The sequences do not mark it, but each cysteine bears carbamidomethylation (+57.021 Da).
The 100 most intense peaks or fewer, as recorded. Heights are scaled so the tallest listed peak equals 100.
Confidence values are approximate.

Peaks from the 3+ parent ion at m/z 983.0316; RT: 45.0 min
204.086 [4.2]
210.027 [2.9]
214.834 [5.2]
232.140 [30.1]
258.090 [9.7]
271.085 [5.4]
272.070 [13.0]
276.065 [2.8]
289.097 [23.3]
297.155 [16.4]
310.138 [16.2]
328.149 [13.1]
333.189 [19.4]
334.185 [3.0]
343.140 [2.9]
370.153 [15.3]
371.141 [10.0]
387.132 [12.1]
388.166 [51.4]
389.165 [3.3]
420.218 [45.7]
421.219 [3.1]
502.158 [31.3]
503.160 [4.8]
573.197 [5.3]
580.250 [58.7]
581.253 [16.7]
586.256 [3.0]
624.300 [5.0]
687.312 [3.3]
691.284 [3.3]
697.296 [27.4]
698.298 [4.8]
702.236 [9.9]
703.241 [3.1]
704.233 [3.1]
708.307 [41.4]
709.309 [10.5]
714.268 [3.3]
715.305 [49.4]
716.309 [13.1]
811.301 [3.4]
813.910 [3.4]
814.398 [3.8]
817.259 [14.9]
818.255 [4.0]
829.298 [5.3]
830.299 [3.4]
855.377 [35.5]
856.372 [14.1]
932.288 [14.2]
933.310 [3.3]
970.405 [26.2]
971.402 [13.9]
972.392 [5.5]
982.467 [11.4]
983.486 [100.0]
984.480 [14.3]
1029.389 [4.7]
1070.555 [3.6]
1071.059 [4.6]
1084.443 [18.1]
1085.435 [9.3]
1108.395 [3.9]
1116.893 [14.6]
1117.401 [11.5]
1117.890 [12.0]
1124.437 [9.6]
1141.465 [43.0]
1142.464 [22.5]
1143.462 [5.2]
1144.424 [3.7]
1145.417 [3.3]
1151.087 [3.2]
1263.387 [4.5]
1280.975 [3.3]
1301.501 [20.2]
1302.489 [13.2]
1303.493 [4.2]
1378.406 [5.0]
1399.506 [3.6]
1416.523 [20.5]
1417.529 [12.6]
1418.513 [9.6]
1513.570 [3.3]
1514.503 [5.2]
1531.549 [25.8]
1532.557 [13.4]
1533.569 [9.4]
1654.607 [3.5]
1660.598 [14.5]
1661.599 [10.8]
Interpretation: QCVPTEPCEDAEDDCGNDFQCSTGR
Confidence in the match: very strong, 99%
PTMs: only the fixed ones
Chemical formula: C113H171N35O50S4
Monoisotopic mass: 2946.0797 Da
Mass error: -2.3 ppm
Explained intensity: 73%
Source protein: Complement component C9 (C9, P02748)
Location: 87-111
Protein's organism: Homo sapiens
Observed mass: 2946.073 Da
Annotation:
232.140: y2
333.189: y3
420.218: y4
580.250: y5
708.307: y6
855.377: y7
970.405: y8
1084.443: y9
1141.465: y10
1301.501: y11
1660.598: y14
1116.893: y19(2+)
289.097: b2
388.166: b3
586.256: b5
715.305: b6
972.392: b8
1416.523: b12
1531.549: b13
691.284: y6-NH3
1124.437: y10-NH3
1514.503: y13-NH3
1108.395: y19-NH3(2+)
271.085: b2-H2O
272.070: b2-NH3
370.153: b3-H2O
371.141: b3-NH3
697.296: b6-H2O
1399.506: b12-NH3
1513.570: b13-H2O
687.312: a6
258.090: int. PC
276.065: int. DC
310.138: int. PTE-H2O
328.149: int. PTE
387.132: int. EPC
502.158: int. PCED
573.197: int. PCEDA
702.236: int. PCEDAE
421.219: y4 isotope
503.160: int. PCED isotope
581.253: y5 isotope
698.298: b6-H2O isotope
703.241: int. PCEDAE isotope
709.309: y6 isotope
716.309: b6 isotope
971.402: y8 isotope
1117.401: y19(2+) isotope
1142.464: y10 isotope
1143.462: y10 2nd isotope
1417.529: b12 isotope
1532.557: b13 isotope
1533.569: b13 2nd isotope
1661.599: y14 isotope

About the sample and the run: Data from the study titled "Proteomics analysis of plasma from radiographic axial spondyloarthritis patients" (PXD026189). Source organism: Homo sapiens. Plasma proteomics of biologic-naive axial spondyloarthritis patients before and during treatment with the TNF inhibitor adalimumab, sampled at baseline, day 3-5, week 2 and week 14. Patients were classified as responders or non-responders by ASAS20 at week 14 to find markers of treatment effect and response. Sample conditions: material: depleted plasma; treatment: adalimumab; clinical group: axial spondyloarthritis, non-responder. The digesting enzyme was trypsin. Source instrument: Q Exactive HF.